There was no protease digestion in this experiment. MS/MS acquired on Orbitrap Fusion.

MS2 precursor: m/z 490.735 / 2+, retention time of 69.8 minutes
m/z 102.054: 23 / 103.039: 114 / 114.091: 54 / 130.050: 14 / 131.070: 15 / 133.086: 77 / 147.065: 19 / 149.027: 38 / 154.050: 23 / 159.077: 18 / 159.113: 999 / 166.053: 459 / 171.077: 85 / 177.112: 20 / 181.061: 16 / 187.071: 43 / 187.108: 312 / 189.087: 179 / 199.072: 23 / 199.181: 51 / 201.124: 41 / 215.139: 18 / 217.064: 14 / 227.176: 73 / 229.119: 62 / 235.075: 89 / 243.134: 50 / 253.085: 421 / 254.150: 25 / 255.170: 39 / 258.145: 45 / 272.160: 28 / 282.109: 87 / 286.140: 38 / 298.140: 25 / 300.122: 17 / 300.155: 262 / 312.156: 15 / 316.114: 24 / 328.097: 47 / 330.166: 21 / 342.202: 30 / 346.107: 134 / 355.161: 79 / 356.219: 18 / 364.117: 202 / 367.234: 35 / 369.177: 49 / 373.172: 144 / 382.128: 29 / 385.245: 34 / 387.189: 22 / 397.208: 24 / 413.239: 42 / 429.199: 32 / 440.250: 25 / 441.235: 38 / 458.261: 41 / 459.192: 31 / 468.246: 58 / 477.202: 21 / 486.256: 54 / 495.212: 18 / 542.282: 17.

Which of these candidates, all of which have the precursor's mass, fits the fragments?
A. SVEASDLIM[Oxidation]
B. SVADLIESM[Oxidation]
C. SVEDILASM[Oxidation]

B; SVADLIESM[Oxidation]. Series b and y, matched ions: 3 for A, 8 for B and 3 for C.

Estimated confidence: 99%
Peak assignments:
y1	166.053
y2	253.085
y3	382.128
y4	495.212
b2	187.108
b3	258.145
b4	373.172
b5	486.256
y2-CH4SO	189.087
y2-H2O	235.075
y3-H2O	364.117
y4-H2O	477.202
b4-H2O	355.161
b5-H2O	468.246
a2	159.113
a5	458.261
int. AD-CO	159.077
int. AD	187.071
int. LI-CO	199.181
int. DL-CO	201.124
int. IE-CO	215.139
int. LI	227.176
int. DL	229.119
int. IE	243.134
int. VAD	286.140
int. ADL	300.155
int. IES-H2O	312.156
int. IES	330.166
int. DLI	342.202
int. LIE	356.219
int. ADLI	413.239
E immonium	102.054